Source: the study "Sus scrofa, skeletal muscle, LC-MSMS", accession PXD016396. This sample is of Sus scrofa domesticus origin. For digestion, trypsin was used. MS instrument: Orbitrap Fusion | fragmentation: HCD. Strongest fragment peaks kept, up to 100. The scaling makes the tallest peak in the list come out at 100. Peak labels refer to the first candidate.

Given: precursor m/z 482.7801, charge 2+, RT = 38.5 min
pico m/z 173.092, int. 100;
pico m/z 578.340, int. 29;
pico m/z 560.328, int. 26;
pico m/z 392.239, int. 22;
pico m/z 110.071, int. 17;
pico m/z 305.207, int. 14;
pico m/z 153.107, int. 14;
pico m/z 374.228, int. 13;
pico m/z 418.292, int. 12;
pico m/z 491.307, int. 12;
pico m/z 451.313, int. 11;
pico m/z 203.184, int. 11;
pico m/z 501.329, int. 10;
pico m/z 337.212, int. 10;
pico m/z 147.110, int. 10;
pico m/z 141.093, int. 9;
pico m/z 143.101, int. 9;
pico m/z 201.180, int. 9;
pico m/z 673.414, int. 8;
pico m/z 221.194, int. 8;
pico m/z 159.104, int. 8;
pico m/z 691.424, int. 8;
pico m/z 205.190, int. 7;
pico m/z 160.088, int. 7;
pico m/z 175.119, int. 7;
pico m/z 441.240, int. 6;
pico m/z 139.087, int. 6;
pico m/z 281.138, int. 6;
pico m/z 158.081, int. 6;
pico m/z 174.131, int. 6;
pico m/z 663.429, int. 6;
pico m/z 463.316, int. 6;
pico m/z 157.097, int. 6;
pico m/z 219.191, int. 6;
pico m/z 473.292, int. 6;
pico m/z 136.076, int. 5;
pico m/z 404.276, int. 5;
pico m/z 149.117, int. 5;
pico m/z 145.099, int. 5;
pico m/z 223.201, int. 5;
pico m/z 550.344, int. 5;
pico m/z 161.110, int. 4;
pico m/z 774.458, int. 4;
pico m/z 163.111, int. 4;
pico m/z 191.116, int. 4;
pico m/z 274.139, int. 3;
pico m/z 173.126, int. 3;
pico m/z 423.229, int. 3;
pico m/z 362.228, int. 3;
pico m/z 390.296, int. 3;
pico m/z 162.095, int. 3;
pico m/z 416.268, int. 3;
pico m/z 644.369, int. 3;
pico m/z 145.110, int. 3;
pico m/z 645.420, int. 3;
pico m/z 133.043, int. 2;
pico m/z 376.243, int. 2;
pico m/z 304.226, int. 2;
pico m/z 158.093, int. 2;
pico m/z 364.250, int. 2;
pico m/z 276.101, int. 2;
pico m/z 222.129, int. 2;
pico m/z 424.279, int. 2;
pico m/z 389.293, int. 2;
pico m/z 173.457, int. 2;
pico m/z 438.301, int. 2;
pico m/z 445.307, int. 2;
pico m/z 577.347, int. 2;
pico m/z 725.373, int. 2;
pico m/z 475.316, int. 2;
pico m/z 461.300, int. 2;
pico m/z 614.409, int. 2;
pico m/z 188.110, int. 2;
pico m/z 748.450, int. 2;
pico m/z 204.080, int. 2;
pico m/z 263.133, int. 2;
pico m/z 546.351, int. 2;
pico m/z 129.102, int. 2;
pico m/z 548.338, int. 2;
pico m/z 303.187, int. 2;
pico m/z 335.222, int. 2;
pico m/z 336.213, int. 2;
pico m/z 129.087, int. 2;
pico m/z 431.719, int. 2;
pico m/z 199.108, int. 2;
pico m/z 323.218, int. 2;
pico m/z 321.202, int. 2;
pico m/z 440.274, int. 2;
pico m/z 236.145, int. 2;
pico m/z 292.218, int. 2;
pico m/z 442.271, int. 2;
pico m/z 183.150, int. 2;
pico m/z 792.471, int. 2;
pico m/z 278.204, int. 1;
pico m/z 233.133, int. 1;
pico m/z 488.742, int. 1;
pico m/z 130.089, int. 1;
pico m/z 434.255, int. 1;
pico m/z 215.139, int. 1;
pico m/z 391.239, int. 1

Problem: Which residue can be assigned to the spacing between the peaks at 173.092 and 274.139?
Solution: The two peaks differ by 101.047; this matches threonine (T), residue mass 101.048.

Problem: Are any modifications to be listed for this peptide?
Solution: Yes, it has an iTRAQ 8-plex tag on the N-terminus.

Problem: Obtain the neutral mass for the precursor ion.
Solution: A neutral mass of 963.546 Da follows from (m/z − 1.00728) × 2.

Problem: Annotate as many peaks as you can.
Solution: 173.092 = y2 +PG, 274.139 = y3 +T, 392.239 = b1 +(itraq8)-S, 491.307 = b2 +V, 578.340 = b3 +S, 691.424 = b4 +L, 792.471 = b5 +T, 473.292 = b2-H2O, 560.328 = b3-H2O, 673.414 = b4-H2O, 774.458 = b5-H2O, 364.250 = a1, 463.316 = a2, 550.344 = a3, 663.429 = a4

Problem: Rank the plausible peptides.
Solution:
1. (itraq8)-SVSLTPG, 95%